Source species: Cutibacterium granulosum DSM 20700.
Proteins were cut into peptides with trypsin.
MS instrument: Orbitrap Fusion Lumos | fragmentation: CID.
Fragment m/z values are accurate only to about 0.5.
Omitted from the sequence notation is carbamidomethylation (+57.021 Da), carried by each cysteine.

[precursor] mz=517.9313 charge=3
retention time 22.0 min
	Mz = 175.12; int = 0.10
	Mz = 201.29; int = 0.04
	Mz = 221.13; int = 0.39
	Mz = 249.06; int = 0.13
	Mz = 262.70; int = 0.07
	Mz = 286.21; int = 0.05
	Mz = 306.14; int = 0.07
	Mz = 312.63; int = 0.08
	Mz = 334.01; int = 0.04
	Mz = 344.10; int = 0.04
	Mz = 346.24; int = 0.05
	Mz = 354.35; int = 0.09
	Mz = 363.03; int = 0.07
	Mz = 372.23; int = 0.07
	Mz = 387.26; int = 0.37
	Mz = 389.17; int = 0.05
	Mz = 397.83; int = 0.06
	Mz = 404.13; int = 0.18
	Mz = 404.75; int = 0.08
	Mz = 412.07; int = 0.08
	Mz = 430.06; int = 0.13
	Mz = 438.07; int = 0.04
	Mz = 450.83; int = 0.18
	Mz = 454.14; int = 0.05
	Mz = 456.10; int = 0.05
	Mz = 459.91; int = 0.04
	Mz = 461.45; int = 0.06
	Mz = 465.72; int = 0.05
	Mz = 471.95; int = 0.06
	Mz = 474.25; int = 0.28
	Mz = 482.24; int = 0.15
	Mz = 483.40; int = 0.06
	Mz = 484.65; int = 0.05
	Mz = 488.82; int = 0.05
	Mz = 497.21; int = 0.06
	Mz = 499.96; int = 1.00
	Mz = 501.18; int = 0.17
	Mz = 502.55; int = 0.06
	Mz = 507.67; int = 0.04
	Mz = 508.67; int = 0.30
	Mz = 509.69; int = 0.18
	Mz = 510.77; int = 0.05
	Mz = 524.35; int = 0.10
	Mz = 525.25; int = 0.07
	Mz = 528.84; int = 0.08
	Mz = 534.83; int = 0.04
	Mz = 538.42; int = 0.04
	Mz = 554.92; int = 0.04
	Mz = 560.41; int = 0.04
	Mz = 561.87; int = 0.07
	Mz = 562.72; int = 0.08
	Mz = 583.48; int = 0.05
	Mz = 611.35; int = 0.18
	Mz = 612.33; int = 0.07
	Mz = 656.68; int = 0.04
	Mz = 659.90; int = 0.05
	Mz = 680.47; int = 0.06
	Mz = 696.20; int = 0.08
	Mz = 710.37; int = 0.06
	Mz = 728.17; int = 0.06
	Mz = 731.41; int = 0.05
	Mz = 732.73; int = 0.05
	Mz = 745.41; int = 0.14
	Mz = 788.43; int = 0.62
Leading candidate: SDKVEADLAVHPDR
Confidence in the match: 99%
PTMs: none; Bond coverage: 7 of 13; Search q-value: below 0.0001; Measured neutral mass: 1550.772 Da
Fragment ions: 387.26 -> y3 | 524.35 -> y4 | 404.13 -> y7²⁺ | 561.87 -> y10²⁺ | 611.35 -> y11²⁺ | 450.83 -> y12³⁺ | 745.41 -> b7 | 430.06 -> b8²⁺ | 175.12 -> y1 or a2